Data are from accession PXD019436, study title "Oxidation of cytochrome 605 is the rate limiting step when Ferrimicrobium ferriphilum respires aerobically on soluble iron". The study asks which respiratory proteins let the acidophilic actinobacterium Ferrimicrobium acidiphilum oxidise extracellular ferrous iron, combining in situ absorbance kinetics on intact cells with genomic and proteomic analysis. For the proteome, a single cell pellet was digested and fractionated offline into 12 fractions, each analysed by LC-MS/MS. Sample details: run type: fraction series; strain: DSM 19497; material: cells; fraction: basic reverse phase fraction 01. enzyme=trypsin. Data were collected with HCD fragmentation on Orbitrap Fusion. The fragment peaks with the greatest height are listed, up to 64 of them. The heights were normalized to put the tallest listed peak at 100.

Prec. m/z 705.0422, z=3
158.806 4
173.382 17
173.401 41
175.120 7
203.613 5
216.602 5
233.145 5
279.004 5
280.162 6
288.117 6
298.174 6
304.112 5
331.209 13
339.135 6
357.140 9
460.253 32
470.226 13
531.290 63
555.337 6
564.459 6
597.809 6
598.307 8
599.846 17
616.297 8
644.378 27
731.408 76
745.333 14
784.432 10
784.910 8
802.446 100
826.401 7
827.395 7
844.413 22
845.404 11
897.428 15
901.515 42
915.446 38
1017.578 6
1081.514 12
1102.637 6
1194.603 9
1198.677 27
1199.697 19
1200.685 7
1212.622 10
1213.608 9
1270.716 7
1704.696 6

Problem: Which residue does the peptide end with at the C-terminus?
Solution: R = arginine.

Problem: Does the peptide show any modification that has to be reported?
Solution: No modifications to list.

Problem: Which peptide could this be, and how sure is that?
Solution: DATSLQEVAPSLVASLAEGVR - very high, 99%

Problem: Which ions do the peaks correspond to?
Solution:
175.120,y1
288.117,b3
331.209,y3
357.140,b4-H2O
460.253,y4
470.226,b5-H2O
531.290,y5
599.846,y12^2
616.297,b6
644.378,y6
731.408,y7
745.333,b7
784.432,y8-H2O
802.446,y8
826.401,b8-H2O
844.413,b8
897.428,b9-H2O
901.515,y9
915.446,b9
1081.514,b11-H2O
1194.603,b12-H2O
1198.677,y12
1212.622,b12

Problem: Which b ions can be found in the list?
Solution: b3, b6, b7, b8, b9 and b12.

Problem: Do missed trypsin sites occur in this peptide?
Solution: Missed sites: 0.

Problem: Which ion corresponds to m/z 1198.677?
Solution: Ion: y12. m/z: 1198.677. Corresponds to the last 12 residues (PSLVASLAEGVR), charge 1+.